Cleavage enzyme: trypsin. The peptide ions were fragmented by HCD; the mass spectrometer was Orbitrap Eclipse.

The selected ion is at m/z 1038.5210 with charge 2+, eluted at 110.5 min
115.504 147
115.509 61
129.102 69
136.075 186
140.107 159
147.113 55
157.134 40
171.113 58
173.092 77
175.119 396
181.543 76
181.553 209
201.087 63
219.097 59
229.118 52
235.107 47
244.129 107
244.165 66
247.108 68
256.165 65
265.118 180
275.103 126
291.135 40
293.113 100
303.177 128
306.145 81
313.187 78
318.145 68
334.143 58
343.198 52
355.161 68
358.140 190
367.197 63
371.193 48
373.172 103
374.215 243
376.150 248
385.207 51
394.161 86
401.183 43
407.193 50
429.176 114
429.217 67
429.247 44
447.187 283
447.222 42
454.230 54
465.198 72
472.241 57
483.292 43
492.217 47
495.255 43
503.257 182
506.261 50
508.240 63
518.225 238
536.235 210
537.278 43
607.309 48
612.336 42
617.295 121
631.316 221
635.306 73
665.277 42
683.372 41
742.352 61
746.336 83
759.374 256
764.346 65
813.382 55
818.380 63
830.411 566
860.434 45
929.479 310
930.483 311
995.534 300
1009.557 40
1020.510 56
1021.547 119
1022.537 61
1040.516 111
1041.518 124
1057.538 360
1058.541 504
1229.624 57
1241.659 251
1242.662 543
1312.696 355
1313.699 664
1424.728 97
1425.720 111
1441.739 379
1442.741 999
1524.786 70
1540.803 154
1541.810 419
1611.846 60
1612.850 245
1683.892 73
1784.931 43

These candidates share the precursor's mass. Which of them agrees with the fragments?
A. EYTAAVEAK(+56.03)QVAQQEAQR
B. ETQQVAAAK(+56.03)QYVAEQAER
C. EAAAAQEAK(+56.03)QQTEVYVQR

A fits best.

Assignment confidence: 90%
Assignments:
ion	m/z
Y immonium	136.075
int AV	171.113
int TA	173.092
y_1	175.119
int EA	201.087
int VE	229.118
int TAA	244.129
int AK(+56.03)	256.165
a_2	265.118
b_2-H2O	275.103
b_2	293.113
y_2	303.177
int K(+56.03)Q	313.187
int TAAV	343.198
int EAK(+56.03)-H2O	367.197
int AAVE	371.193
y_3	374.215
b_3-H2O	376.150
int EAK(+56.03)	385.207
b_3	394.161
int YTAA	407.193
b_4-H2O	447.187
b_4	465.198
int AK(+56.03)QV	483.292
y_4	503.257
a_5	508.240
b_5-H2O	518.225
b_5	536.235
a_6	607.309
b_6-H2O	617.295
y_5	631.316
b_6	635.306
y_6-NH3	742.352
b_7-H2O	746.336
y_6	759.374
b_7	764.346
y_7-NH3	813.382
y_7	830.411
y_8	929.479
y_8 isotope	930.483
y_9-NH3	1040.516
y_9-NH3 isotope	1041.518
y_9	1057.538
y_10	1241.659
y_11	1312.696
y_12	1441.739
y_13	1540.803
y_14	1611.846